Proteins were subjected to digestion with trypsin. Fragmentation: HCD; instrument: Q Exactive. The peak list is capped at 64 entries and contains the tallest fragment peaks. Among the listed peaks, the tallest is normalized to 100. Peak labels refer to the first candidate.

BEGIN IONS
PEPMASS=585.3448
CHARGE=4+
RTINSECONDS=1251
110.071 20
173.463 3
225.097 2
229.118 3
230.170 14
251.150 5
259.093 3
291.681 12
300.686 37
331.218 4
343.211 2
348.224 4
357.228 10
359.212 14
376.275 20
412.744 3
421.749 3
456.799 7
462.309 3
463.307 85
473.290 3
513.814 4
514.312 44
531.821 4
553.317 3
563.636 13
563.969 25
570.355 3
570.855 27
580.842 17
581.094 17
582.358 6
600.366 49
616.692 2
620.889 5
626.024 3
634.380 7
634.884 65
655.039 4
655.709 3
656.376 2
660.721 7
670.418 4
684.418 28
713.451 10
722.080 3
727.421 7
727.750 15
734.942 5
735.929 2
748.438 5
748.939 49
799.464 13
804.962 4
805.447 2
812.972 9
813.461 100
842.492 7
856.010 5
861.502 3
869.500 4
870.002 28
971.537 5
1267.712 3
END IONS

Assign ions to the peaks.
376.275 -> y1, 463.307 -> y2, 600.366 -> y3, 300.686 -> y3^2, 713.451 -> y4, 357.228 -> y4^2, 842.492 -> y5, 421.749 -> y5^2, 971.537 -> y6, 656.376 -> y9^2, 660.721 -> y13^3, 359.212 -> b1, 456.799 -> b4^2, 514.312 -> b5^2, 570.855 -> b6^2, 634.884 -> b7^2, 684.418 -> b8^2, 748.939 -> b9^2, 813.461 -> b10^2, 870.002 -> b11^2, 626.024 -> b12^3, 655.039 -> b13^3, 582.358 -> y3-H2O, 291.681 -> y3-H2O^2, 348.224 -> y4-H2O^2, 412.744 -> y5-H2O^2, 331.218 -> a1, 580.842 -> parent-H2O^4, 581.094 -> parent-NH3^4, 225.097 -> int HS, 229.118 -> int DI, 251.150 -> int LH, 259.093 -> int EE, 473.290 -> int K[TMT6plex]D, 110.071 -> immonium H, 230.170 -> tag ion

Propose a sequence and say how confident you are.
[TMT6plex]-EPVK[TMT6plex]DIQVEELHSK[TMT6plex], probability 99%

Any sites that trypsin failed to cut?
Yes; the enzyme missed 1, after K4.

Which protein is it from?
Rhodanese-like/PpiC domain-containing protein 12, chloroplastic (At5g19370, Q93WI0), residues 186 to 199 (other genes whose proteins hold it: 3).

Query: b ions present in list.
b1, b4, b5, b6, b7, b8, b9, b10, b11, b12 and b13.

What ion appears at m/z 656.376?
The ion y9^2 accounts for m/z 656.376: the last 9 residues (IQVEELHSK), charge 2+.